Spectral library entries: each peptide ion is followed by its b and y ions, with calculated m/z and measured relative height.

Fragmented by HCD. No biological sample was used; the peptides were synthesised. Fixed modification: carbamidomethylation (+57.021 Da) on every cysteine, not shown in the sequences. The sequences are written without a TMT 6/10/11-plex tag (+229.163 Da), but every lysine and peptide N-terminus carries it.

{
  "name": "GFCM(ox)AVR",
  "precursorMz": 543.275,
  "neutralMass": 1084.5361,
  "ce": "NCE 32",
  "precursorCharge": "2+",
  "peaks": [[175.1190,100,"y1"],[812.3632,36,"b5"],[911.4316,21,"b6"],[594.2907,16,"b3"],[741.3261,16,"b4"],[287.1917,9,"b1"],[345.2245,7,"y3"],[434.2601,7,"b2"],[274.1874,5,"y2"],[799.3589,4,"y6"],[492.2599,2,"y4"]]
}

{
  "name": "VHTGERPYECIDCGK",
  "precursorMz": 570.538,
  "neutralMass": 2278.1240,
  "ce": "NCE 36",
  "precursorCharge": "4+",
  "peaks": [[433.2972,100,"y2"],[649.8382,92,"b9(2+)"],[593.3278,77,"y3"],[708.3548,73,"y4"],[729.8535,69,"b10(2+)"],[376.2757,34,"y1"],[843.9090,33,"b12(2+)"],[466.2975,15,"b2"],[329.2386,14,"b1"],[433.5612,14,"b9(3+)"],[297.1676,12,"y3(2+)"],[585.3169,12,"b8(2+)"],[486.9048,10,"b10(3+)"],[233.6524,9,"b2(2+)"],[455.2588,8,"b6(2+)"],[786.3955,6,"b11(2+)"],[753.4092,5,"b5"],[284.1762,4,"b3(2+)"],[821.4388,4,"y5"],[567.3452,3,"b3"],[217.1522,2,"y2(2+)"],[312.6870,2,"b4(2+)"],[354.6810,2,"y4(2+)"],[377.2083,2,"b5(2+)"],[390.5470,2,"b8(3+)"],[503.7852,2,"b7(2+)"],[856.9003,2,"y12(2+)"],[907.4241,2,"y13(2+)"],[909.5104,2,"b6"],[188.6415,1,"y1(2+)"]]
}

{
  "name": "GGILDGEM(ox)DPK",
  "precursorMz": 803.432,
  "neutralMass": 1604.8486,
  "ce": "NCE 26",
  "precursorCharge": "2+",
  "peaks": [[473.3285,100,"y2"],[1133.5345,55,"b9"],[685.4082,22,"b5"],[921.4549,14,"y6"],[570.3813,4,"b4"],[457.2972,2,"b3"],[871.4723,2,"b7"]]
}